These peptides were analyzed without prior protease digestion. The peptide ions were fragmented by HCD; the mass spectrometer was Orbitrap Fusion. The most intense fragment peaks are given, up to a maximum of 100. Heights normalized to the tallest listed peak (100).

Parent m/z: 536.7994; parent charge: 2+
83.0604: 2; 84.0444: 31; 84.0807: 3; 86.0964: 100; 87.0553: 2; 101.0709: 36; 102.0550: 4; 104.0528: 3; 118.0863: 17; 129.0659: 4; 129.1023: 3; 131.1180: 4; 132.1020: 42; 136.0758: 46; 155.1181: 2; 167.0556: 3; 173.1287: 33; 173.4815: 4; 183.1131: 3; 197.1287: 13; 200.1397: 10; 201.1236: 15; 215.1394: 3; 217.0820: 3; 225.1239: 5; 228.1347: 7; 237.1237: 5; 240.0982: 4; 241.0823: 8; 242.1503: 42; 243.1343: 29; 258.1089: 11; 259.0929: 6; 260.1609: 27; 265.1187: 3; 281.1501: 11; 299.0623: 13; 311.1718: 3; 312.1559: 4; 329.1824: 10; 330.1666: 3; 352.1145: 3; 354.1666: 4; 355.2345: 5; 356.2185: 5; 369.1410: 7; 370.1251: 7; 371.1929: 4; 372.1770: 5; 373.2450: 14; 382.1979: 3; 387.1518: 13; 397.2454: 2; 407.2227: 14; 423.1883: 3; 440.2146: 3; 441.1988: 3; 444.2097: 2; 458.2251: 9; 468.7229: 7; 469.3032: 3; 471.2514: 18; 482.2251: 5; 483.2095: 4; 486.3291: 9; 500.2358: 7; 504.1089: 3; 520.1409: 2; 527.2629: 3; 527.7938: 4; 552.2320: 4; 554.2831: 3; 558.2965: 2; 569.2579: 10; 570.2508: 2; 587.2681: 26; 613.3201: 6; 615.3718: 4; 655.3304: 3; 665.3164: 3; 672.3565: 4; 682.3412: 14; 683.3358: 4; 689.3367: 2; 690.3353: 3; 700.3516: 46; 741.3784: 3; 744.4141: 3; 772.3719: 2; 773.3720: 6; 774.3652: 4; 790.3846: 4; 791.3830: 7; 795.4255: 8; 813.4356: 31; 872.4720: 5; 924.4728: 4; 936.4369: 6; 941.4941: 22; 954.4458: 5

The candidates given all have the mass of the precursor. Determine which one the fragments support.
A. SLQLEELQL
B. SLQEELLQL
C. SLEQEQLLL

Which one? B, SLQEELLQL. Matched b and y fragment ions: 10 for A, 14 for B and 9 for C.

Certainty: confident
Peaks accounted for:
- immonium E-H2O, 84.0444
- immonium L/I, 86.0964
- immonium Q, 101.0709
- immonium E, 102.0550
- y1, 132.1020
- a2, 173.1287
- b2-H2O, 183.1131
- b2, 201.1236
- internal QE-H2O, 240.0982
- internal EE-H2O, 241.0823
- y2-H2O, 242.1503
- y2-NH3, 243.1343
- internal QE, 258.1089
- internal EE, 259.0929
- y2, 260.1609
- b3-H2O, 311.1718
- b3-NH3, 312.1559
- b3, 329.1824
- internal EEL-H2O, 354.1666
- y3-H2O, 355.2345
- y3-NH3, 356.2185
- internal QEE-H2O, 369.1410
- internal LQE, 371.1929
- internal EEL, 372.1770
- y3, 373.2450
- internal QEE, 387.1518
- b4-H2O, 440.2146
- b4-NH3, 441.1988
- b4, 458.2251
- y4-NH3, 469.3032
- y4, 486.3291
- internal LQEE, 500.2358
- p-H2O++, 527.7938
- b5-H2O, 569.2579
- b5, 587.2681
- y5, 615.3718
- a6, 672.3565
- b6-H2O, 682.3412
- b6, 700.3516
- y6, 744.4141
- b7-H2O, 795.4255
- b7, 813.4356
- y7, 872.4720
- b8-NH3, 924.4728
- b8, 941.4941